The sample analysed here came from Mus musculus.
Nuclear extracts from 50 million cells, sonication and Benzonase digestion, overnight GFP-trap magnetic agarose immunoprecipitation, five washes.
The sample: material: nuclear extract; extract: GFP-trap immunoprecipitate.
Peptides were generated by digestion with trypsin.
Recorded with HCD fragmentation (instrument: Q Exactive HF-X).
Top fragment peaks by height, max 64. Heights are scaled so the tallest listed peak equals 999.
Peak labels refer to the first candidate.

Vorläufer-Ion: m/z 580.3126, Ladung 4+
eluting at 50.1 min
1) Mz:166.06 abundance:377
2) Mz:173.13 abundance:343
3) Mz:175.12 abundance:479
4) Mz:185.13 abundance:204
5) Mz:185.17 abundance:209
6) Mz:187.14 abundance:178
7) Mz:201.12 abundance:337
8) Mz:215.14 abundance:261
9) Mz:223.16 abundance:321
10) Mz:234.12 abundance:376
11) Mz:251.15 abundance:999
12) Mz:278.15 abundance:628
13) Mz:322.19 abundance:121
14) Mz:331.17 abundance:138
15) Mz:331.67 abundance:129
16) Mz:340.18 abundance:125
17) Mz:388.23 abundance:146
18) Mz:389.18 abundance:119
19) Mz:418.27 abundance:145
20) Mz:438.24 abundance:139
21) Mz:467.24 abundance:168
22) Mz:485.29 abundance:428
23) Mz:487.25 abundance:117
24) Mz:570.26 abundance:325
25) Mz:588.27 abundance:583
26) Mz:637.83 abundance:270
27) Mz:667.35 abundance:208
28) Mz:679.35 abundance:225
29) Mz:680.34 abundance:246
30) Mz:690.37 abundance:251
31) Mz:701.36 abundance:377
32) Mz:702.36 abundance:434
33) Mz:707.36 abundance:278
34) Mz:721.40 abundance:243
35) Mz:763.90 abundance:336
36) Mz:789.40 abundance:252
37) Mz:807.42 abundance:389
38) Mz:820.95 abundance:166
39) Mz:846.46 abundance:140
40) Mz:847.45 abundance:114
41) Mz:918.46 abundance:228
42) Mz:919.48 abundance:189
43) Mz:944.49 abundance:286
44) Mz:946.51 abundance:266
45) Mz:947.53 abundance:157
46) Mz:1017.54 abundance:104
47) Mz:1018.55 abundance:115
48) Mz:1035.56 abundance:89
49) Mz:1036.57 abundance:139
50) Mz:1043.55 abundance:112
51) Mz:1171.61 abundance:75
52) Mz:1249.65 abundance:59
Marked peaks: 278.15 y2, 807.42 y7, 944.49 y8, 1043.55 y9, 1171.61 y10, 707.36 y12++, 763.90 y13++, 251.15 b2, 322.19 b3, 679.35 b6, 340.18 b6++, 389.18 y3-H2O, 331.17 b6-H2O++, 331.67 b6-NH3++, 847.45 b15-H2O++, 947.53 b17-H2O++, 223.16 a2
Top candidate: LHADNKLLNQQVHSLTVEMK, 99%
Molecular formula: C100H168N30O31S | Calculated mass: 2317.2212 Da | Explained intensity: 35% | Taxon: Mus musculus | Observed mass: 2317.221 Da | Residues whose order the peaks leave open: L1-H2, D4-K6, N9-Q10, S14-E18, M19-K20